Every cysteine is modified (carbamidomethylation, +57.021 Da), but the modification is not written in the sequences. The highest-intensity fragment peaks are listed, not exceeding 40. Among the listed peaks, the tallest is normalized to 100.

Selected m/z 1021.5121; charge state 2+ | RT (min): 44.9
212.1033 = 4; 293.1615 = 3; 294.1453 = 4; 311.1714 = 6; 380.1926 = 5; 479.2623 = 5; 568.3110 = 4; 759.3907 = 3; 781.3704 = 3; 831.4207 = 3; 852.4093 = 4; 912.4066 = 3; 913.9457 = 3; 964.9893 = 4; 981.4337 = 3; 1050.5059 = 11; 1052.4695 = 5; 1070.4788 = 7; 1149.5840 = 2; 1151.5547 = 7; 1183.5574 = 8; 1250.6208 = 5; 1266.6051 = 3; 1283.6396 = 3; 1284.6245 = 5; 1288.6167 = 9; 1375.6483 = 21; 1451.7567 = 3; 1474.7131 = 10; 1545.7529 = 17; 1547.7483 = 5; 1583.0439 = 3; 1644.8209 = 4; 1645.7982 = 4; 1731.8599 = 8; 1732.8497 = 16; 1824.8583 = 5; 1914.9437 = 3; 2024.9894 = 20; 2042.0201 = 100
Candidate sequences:
* NPVSVAVSHAVEAPVSEEAK plus a sodium ion in place of a proton (+21.982 Da), site not determined - very likely
From protein: Flagellar filament outer layer protein (flaA, A0A0B7GZY3)
Measured neutral mass: 2041.010 Da
Fragment ions:
- b2, 212.1033
- b3-H2O, 293.1615
- b3-NH3, 294.1453
- b3, 311.1714
- b4-H2O, 380.1926
- b5-H2O, 479.2623
- b6, 568.3110
- y7, 759.3907
- y11, 1151.5547
- b13-NH3, 1266.6051
- b13, 1283.6396
- y12, 1288.6167
- y13, 1375.6483
- y14, 1474.7131
- y15, 1545.7529
- y16, 1644.8209
- y17, 1731.8599
- y17 M+1, 1732.8497
- b18, 1824.8583
- prec, 2042.0201

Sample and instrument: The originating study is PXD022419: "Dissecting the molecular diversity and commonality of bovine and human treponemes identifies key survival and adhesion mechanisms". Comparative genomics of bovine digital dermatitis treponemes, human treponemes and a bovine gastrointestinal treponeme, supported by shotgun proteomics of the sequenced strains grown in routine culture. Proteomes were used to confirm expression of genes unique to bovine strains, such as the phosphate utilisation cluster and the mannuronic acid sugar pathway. Recorded for this sample: organism: Treponema phagedenis; material: cell pellet. Peptides were produced with trypsin as the protease. Mass spectrometer: Q Exactive.